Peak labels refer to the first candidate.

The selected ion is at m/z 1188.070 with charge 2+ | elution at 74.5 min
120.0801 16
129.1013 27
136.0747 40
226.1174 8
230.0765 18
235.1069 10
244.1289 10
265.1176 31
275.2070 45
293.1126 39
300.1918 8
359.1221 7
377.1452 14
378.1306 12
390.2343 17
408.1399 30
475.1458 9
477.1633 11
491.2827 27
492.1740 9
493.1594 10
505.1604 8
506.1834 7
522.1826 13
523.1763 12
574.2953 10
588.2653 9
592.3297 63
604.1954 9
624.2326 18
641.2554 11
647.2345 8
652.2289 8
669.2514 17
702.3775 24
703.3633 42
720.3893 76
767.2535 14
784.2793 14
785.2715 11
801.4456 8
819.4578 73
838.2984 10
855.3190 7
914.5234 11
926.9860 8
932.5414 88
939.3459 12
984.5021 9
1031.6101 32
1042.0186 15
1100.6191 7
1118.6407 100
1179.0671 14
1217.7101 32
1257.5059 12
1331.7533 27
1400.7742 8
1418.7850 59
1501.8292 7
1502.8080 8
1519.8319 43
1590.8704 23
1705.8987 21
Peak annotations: 275.2070 y2 +KK, 390.2343 y3 +D, 491.2827 y4 +T, 592.3297 y5 +T, 720.3893 y6 +Q, 819.4578 y7 +V, 932.5414 y8 +L, 1031.6101 y9 +V, 1118.6407 y10 +S, 1217.7101 y11 +V, 1331.7533 y12 +N, 1418.7850 y13 +S, 1519.8319 y14 +T, 1590.8704 y15 +A, 1705.8987 y16 +D, 926.9860 y17++ +F, 293.1126 b2 +YE, 408.1399 b3 +D, 522.1826 b4 +N, 669.2514 b5 +F, 784.2793 b6 +D, 855.3190 b7 +A, 129.1013 y1-H2O, 702.3775 y6-H2O, 703.3633 y6-NH3, 801.4456 y7-H2O, 914.5234 y8-H2O, 1400.7742 y13-H2O, 1501.8292 y14-H2O, 1502.8080 y14-NH3, 505.1604 b4-NH3, 652.2289 b5-NH3, 767.2535 b6-NH3, 265.1176 a2, 641.2554 a5, 1179.0671 p-NH3++, 230.0765 int. DN, 244.1289 int. DK, 300.1918 int. SVL, 359.1221 int. EDN, 377.1452 int. DNF, 492.1740 int. DNFD, 120.0801 immonium F, 136.0747 immonium Y
Candidate: YEDNFDATSNVSVLVQTTDKK isolated at M+1 - strong
Molecular formula: C102H160N26O39 | Share of listed intensity explained: 85% | Order not fixed by the main ion series: Y1-E2

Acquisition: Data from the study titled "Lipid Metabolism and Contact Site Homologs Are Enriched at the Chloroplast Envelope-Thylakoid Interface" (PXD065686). Sample organism: Lathyrus oleraceus. The sample: material: chloroplast membrane fraction; extract: sucrose gradient membrane fraction, in-gel tryptic digest. Protein digestion was performed with trypsin. The measurements were made on Orbitrap Eclipse.